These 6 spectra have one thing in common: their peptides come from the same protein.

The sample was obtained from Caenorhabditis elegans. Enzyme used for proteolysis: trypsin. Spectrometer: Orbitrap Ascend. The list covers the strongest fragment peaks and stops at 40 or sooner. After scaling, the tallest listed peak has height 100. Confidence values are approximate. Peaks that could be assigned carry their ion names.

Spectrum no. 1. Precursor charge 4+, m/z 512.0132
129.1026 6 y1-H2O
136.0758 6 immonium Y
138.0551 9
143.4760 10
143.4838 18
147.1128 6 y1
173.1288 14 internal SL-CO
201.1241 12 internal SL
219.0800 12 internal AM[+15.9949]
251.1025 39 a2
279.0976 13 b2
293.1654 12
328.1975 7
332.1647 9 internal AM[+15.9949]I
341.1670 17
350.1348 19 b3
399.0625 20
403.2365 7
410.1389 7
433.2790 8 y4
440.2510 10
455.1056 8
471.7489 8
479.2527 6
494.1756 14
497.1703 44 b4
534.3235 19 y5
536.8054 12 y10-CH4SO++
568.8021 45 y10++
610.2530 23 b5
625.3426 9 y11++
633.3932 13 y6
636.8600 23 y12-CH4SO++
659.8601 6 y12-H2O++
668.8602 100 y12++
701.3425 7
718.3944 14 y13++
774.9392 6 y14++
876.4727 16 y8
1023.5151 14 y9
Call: DYAM[+15.9949]IVSLLM[+15.9949]NEVTSAKK
ID confidence: almost certain
Next best: none

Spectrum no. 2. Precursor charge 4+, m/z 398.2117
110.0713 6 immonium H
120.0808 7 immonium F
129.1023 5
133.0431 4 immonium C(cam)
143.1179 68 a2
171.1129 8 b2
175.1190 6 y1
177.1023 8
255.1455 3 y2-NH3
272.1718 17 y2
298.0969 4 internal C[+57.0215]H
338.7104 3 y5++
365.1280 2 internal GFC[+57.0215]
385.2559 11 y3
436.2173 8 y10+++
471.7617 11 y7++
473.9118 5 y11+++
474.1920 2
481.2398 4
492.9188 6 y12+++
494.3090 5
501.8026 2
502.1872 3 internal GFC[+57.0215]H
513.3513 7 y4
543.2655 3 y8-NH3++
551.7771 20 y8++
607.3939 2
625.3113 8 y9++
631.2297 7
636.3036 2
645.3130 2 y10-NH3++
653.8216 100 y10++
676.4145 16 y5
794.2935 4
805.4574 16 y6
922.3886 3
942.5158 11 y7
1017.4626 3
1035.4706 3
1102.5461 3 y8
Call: IGIGFC[+57.0215]HEYKLPR
ID confidence: almost certain
Next best: none

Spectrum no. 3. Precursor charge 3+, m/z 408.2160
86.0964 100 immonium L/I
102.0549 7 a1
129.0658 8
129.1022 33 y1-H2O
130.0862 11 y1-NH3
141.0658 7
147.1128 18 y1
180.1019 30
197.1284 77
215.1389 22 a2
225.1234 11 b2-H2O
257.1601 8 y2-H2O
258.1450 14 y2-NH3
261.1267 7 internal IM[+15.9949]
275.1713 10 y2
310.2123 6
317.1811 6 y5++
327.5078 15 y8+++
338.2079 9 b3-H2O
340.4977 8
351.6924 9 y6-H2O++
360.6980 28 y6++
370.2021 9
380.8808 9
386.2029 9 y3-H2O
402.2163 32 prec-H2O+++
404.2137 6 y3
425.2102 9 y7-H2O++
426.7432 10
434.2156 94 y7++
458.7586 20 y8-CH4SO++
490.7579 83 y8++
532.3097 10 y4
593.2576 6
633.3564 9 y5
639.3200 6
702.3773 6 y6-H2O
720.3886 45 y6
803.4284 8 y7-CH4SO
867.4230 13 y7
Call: ELIM[+15.9949]STKEQK
ID confidence: almost certain
Next best: none

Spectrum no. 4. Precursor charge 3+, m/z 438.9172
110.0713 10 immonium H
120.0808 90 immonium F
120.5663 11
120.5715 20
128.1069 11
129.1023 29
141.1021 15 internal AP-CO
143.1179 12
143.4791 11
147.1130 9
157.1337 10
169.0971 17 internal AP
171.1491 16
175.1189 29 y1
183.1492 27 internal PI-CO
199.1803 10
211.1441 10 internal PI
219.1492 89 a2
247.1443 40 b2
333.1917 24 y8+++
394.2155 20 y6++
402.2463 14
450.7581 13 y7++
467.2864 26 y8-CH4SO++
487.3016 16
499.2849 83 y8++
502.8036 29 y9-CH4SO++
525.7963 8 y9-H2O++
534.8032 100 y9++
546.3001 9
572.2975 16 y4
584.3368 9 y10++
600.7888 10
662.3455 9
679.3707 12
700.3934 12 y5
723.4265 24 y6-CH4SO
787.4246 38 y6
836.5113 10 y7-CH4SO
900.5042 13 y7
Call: FVAPISKLM[+15.9949]HR
ID confidence: almost certain
Next best: none

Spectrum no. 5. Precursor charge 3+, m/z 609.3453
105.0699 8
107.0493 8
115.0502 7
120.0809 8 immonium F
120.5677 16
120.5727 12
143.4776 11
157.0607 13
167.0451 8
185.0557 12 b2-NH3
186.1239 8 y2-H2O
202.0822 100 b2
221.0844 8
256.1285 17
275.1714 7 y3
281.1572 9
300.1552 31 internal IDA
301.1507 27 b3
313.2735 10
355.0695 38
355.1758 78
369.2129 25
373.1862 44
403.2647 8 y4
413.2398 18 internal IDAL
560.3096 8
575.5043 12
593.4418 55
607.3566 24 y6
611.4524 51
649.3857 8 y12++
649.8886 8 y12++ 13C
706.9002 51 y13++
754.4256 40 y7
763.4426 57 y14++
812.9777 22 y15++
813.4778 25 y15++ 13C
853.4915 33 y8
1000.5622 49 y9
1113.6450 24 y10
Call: SNVIDALLFVFGFKAGK
ID confidence: almost certain
Next best: none

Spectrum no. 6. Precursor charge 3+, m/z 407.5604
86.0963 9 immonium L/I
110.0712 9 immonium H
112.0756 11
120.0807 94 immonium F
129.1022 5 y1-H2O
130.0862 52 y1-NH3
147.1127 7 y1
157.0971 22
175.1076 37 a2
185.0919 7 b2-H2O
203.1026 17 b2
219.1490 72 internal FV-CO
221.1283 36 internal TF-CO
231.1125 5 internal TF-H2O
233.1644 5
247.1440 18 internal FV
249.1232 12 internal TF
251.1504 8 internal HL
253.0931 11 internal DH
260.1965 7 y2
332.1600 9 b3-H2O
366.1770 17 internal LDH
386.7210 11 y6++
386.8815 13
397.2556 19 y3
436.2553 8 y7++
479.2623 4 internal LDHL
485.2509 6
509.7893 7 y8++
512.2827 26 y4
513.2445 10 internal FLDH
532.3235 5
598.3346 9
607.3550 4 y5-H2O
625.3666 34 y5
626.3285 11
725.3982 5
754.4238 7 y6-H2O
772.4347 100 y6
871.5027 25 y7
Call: TTFVFLDHLK
ID confidence: almost certain
Next best: none

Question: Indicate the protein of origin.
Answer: Chromosome condensation protein dpy-27 (dpy-27, P48996).

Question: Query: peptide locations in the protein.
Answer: SNVIDALLFVFGFKAGK (129-145), FVAPISKLMHR (272-282), IGIGFCHEYKLPR (662-674), TTFVFLDHLK (675-684), ELIMSTKEQK (831-840), DYAMIVSLLMNEVTSAKK (1146-1163).

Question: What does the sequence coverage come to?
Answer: The protein has 1469 residues and they cover 79 of them (5%).